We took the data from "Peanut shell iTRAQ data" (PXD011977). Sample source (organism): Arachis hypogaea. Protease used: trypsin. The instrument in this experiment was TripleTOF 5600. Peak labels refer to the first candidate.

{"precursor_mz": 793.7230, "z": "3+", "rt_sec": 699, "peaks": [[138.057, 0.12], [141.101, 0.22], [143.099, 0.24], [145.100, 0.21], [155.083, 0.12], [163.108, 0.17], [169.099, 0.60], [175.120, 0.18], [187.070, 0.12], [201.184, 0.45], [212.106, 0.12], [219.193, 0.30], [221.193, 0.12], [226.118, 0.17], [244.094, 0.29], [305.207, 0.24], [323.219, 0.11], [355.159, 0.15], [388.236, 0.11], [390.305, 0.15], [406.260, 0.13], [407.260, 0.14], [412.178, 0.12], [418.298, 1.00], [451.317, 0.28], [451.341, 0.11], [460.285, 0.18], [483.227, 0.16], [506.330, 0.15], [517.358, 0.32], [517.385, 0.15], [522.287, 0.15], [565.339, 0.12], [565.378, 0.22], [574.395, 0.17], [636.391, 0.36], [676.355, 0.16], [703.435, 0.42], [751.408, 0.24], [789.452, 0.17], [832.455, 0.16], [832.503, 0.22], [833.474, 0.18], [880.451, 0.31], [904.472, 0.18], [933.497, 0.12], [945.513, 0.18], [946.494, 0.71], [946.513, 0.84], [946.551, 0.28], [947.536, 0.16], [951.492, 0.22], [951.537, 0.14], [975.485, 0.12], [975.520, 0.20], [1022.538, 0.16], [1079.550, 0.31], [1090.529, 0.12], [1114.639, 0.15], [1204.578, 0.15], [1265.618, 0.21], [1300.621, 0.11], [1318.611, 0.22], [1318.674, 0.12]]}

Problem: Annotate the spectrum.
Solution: y1 (451.317); y2 (565.378); y3 (636.391); y4 (751.408); y5 (880.451); y6 (951.492); y7 (1022.538); y8 (1079.550); y10 (1265.618); b1 (418.298); b2 (517.358); b3 (574.395); b4 (703.435); b5 (832.455); b6 (946.513); b8 (1114.639); b10 (1300.621); y6-18 (933.497); y11-18 (1318.674); a1 (390.305); internal PA-28 (141.101); internal PA (169.099); internal GE (187.070); internal NP (212.106); internal PAG (226.118); internal EN (244.094); internal PAGE (355.159); internal ENPA (412.178); tag ion (305.207)

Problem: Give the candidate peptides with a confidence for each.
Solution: [iTRAQ8plex]-IVGEENPAGEGAAEDANK[iTRAQ8plex]
Confidence in the match: very high, 99%